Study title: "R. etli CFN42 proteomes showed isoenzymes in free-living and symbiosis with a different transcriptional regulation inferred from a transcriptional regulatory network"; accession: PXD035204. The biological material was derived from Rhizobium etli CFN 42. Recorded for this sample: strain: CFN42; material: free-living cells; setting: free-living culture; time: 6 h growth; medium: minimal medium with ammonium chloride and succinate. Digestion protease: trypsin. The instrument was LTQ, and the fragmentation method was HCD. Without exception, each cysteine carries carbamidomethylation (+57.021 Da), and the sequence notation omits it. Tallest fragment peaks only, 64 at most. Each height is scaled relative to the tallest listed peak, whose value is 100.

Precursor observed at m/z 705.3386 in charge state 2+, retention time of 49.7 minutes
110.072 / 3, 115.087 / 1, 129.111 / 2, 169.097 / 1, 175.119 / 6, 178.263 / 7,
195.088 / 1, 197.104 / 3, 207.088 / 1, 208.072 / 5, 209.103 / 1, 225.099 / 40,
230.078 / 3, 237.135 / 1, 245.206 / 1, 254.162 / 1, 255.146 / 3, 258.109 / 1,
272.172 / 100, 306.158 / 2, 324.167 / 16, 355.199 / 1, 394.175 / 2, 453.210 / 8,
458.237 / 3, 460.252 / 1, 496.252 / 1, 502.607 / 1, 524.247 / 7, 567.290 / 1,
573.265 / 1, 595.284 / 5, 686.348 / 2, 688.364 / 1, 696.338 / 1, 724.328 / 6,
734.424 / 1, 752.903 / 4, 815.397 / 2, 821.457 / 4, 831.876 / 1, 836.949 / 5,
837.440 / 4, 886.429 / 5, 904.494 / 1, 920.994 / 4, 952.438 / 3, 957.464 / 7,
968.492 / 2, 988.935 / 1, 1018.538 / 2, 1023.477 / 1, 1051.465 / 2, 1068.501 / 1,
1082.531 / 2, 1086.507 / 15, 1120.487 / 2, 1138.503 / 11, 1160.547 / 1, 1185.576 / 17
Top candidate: SHVEAAELDADPR
Match probability: 99%
Chemical formula: C58H92N18O23
Error: +3.1 ppm
Matched intensity: 82%
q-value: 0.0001
Protein match: Xylulose kinase (xylBch, Q2K432)
Protein's organism: Rhizobium etli
Precursor neutral mass: 1408.663 Da
Annotated peaks:
* 272.172 = y2
* 225.099 = b2
* 1185.576 = y11
* 324.167 = b3
* 1086.507 = y10
* 1138.503 = b11
* 453.210 = b4
* 957.464 = y9
* 524.247 = b5
* 724.328 = b7
* 175.119 = y1
* 595.284 = b6
* 886.429 = y8
* 952.438 = b9
* 110.072 = Imm-H
* 255.146 = y2-17
* 197.104 = a2
* 458.237 = y4
* 686.348 = y6
* 1120.487 = b11-18
* 815.397 = y7
* 306.158 = b3-18
* 1023.477 = b10
* 237.135 = HV internal
* 496.252 = a5
* 254.162 = y2-18
* 567.290 = a6
* 1068.501 = y10-18
* 696.338 = parent-18^2+
* 207.088 = b2-18
* 573.265 = y5